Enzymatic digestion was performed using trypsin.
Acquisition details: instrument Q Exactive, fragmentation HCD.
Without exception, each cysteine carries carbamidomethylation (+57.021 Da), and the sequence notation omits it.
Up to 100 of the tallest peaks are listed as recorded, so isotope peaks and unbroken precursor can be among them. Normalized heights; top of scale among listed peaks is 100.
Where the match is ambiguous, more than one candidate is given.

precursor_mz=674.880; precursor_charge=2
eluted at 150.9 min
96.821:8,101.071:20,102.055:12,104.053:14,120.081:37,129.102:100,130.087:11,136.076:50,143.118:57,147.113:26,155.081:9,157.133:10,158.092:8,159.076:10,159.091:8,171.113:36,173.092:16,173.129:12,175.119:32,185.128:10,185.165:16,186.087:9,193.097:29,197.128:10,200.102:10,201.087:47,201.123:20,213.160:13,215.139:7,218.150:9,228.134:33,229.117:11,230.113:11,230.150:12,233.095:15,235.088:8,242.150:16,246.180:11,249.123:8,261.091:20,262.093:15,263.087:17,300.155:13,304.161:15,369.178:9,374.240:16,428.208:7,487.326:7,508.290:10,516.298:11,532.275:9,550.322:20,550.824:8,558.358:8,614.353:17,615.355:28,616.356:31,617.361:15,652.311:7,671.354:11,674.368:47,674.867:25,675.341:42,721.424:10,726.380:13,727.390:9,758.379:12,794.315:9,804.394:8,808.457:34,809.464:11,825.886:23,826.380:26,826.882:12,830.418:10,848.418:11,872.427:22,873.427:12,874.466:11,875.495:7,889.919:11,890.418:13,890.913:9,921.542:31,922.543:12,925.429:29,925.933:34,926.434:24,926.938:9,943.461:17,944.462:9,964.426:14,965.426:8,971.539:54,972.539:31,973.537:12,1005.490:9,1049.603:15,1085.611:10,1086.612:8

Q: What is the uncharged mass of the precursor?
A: That works out to 1347.745 Da: (m/z − 1.00728) × 2.

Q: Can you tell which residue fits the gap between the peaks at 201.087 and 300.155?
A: The difference is 99.068, which corresponds to valine (V), residue mass 99.068.

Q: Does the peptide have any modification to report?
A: The answer is no.

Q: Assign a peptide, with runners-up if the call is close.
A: AEVQLSYAIGVAK (0.99)

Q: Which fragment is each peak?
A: 101.071 [imm. Q], 102.055 [imm. E], 129.102 [y1-H2O], 130.087 [y1-NH3], 136.076 [imm. Y], 147.113 [y1], 173.092 [a2], 201.087 [b2], 201.123 [y2-NH3], 218.150 [y2], 228.134 [internal GVA], 242.150 [internal AIG], 300.155 [b3], 374.240 [y4], 487.326 [y5], 516.298 [y10-H2O++], 558.358 [y6], 721.424 [y7], 808.457 [y8], 809.464 [y8 isotope], 921.542 [y9], 922.543 [y9 isotope], 1049.603 [y10]

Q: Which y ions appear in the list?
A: y1, y2, y4, y5, y6, y7, y8, y9 and y10.